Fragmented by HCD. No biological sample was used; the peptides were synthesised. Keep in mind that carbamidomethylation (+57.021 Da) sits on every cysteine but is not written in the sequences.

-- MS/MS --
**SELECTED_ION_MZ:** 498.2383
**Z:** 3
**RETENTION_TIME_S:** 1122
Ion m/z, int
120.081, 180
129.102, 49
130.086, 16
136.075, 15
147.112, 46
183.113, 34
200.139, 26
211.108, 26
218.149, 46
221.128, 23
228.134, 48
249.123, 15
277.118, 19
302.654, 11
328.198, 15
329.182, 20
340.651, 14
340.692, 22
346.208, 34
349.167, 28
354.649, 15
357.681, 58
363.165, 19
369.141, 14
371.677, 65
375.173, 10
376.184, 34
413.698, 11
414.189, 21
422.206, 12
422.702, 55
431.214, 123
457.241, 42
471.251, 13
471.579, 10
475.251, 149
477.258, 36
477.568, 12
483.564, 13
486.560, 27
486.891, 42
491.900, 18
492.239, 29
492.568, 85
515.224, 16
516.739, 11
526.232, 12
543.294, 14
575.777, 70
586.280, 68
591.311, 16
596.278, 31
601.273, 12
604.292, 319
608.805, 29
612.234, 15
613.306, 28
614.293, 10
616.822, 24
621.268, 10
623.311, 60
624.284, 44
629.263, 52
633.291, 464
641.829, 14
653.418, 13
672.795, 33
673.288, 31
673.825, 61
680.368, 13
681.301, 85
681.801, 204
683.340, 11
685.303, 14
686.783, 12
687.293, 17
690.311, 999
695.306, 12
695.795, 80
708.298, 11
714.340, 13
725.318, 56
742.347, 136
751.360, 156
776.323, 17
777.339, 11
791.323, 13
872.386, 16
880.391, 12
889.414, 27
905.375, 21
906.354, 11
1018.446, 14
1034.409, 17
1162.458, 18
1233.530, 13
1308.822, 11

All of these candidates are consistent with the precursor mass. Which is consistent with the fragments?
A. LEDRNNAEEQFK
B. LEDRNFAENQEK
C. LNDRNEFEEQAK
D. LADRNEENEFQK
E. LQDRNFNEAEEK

C: LNDRNEFEEQAK. The b and y ion matches total 6 for A, 2 for B, 15 for C, 2 for D and 2 for E.

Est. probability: 0.99
Annotation: [(690.31, "y11^2+"), (633.29, "y10^2+"), (604.29, "y5"), (681.80, "y11-17^2+"), (120.08, "immonium F"), (751.36, "y6"), (475.25, "y4"), (742.35, "b6"), (681.30, "y11-18^2+"), (575.78, "y9^2+"), (586.28, "y5-18"), (371.68, "b6^2+"), (725.32, "b6-17"), (129.10, "y1-18"), (228.13, "b2"), (218.15, "y2"), (147.11, "y1"), (624.28, "y10-18^2+"), (457.24, "y4-18"), (376.18, "y6^2+"), (346.21, "y3"), (596.28, "b5-17"), (492.24, "p-18^3+"), (613.31, "b5"), (889.41, "b7"), (211.11, "b2-17"), (200.14, "a2"), (329.18, "y3-17"), (363.17, "b6-17^2+"), (277.12, "EF internal"), (130.09, "y1-17"), (872.39, "b7-17"), (249.12, "EF-28 internal"), (328.20, "y3-18")]